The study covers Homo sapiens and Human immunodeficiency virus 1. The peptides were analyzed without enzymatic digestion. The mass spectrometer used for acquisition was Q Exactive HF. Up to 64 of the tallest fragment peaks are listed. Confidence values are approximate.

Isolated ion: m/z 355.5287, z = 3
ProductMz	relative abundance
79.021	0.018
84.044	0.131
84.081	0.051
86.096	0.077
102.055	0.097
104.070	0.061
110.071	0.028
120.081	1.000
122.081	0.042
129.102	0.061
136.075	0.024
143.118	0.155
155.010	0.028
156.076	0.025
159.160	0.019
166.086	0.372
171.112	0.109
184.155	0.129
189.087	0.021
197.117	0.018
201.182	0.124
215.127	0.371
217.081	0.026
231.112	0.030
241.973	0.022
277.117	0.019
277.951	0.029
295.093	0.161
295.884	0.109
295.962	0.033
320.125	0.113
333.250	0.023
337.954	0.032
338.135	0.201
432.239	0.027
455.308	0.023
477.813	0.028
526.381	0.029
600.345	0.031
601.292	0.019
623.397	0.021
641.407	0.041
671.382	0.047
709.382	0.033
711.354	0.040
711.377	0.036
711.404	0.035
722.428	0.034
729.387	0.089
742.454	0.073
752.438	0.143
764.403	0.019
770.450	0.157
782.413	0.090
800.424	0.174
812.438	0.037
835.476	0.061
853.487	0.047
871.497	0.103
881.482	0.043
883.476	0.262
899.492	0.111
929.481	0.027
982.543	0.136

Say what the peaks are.
Imm-E-H2O 84.044, Imm-K-NH3 84.081, Imm-E 102.055, Imm-F 120.081, a2 143.118, y1 166.086, b2 171.112, y2-H2O 277.117, b4 455.308, b6-H2O 623.397, b6 641.407, a7 742.454, b7-H2O 752.438, b7 770.450, a8 871.497, b8-H2O 881.482, b8 899.492

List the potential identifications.
VAKRVSEEF (very high, 99%)

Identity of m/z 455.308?
m/z 455.308 is identified as b4, representing the first 4 residues (VAKR), charge 1+.

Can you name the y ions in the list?
y1.

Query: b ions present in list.
b2, b4, b6, b7 and b8.